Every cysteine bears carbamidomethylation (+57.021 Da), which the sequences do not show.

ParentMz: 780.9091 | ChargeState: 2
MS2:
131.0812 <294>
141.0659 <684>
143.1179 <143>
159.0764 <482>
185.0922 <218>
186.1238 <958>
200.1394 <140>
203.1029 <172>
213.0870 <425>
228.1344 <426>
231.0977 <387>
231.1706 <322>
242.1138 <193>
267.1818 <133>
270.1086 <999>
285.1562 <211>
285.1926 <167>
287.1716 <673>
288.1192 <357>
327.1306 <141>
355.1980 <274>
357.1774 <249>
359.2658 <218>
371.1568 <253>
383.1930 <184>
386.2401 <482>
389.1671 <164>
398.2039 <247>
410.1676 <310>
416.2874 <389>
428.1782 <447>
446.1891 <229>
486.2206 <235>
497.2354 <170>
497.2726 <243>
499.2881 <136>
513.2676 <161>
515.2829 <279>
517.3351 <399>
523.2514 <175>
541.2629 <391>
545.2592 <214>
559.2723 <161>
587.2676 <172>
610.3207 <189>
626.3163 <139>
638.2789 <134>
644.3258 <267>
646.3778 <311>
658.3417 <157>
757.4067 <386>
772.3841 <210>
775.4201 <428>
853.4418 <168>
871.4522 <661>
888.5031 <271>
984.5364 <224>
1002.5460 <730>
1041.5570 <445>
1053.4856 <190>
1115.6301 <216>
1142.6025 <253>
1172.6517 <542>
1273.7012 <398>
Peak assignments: a2 = 131.0812 | b2-H2O = 141.0659 | b2 = 159.0764 | internal GK = 186.1238 | internal IN-CO = 200.1394 | internal TE-CO = 203.1029 | internal TE-H2O = 213.0870 | internal IN = 228.1344 | internal TE = 231.0977 | y2 = 231.1706 | b3-H2O = 270.1086 | internal GIN = 285.1562 | internal GKV = 285.1926 | internal TGK = 287.1716 | b3 = 288.1192 | internal NLE = 357.1774 | y3 = 359.2658 | b4-H2O = 371.1568 | internal TGKV = 386.2401 | b4 = 389.1671 | y4 = 416.2874 | b5-H2O = 428.1782 | b5 = 446.1891 | internal NLEE = 486.2206 | y5 = 517.3351 | b6-H2O = 541.2629 | b6 = 559.2723 | y6 = 646.3778 | y7-H2O = 757.4067 | y7 = 775.4201 | y8 = 888.5031 | y9-H2O = 984.5364 | y9 = 1002.5460 | y10 = 1115.6301 | y11 = 1172.6517 | y12 = 1273.7012
Likeliest peptide: GTETGINLEETGKVL (99%)
Mods: none
Calculated monoisotopic mass: 1559.8043 Da
Explained intensity: 69%
Bonds covered: 12 of 14
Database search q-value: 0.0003
Taxon: Caenorhabditis elegans
Neutral mass: 1559.804 Da

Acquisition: The sample originates from Caenorhabditis elegans. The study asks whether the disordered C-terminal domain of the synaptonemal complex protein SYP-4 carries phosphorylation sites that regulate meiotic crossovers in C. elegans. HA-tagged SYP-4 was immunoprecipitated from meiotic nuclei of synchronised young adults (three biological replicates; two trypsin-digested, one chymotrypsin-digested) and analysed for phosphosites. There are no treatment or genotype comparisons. Peptides were generated by digestion with chymotrypsin.